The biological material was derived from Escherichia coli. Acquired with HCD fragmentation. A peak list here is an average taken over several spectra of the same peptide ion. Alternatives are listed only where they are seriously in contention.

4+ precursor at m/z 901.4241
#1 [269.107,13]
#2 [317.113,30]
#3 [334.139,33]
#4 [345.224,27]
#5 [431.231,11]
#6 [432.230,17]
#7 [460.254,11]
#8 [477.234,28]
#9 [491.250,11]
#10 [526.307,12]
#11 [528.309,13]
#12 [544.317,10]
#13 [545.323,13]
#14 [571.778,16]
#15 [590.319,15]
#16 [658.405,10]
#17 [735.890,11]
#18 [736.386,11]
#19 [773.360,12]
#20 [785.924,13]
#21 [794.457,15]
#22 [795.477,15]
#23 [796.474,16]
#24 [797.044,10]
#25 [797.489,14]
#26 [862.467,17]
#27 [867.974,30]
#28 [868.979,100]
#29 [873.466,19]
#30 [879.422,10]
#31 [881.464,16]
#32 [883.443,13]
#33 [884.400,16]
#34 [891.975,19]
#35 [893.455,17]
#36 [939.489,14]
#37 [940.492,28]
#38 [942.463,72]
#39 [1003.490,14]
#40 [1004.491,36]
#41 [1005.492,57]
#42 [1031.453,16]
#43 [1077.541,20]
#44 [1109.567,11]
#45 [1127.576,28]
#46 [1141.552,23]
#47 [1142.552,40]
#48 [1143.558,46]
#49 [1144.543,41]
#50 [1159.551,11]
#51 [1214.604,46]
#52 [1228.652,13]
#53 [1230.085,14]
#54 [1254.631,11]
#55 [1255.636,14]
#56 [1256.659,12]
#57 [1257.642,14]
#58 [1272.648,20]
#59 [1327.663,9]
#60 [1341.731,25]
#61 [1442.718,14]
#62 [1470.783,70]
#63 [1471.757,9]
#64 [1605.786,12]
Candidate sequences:
1. MHQFDKVEM(+15.99)VQIVRPEDSMAALEEMTGHAEK | very low, 35%
2. MHQFDKVEMVQIVRPEDSM(+15.99)AALEEMTGHAEK | very low, 20%
Same sequence; the site is what is uncertain.
Peak assignments for the first candidate:
  773.360 y7
  1031.453 y9
  1144.543 y10
  269.107 b2
  1230.085 b21^2
  884.400 y8-18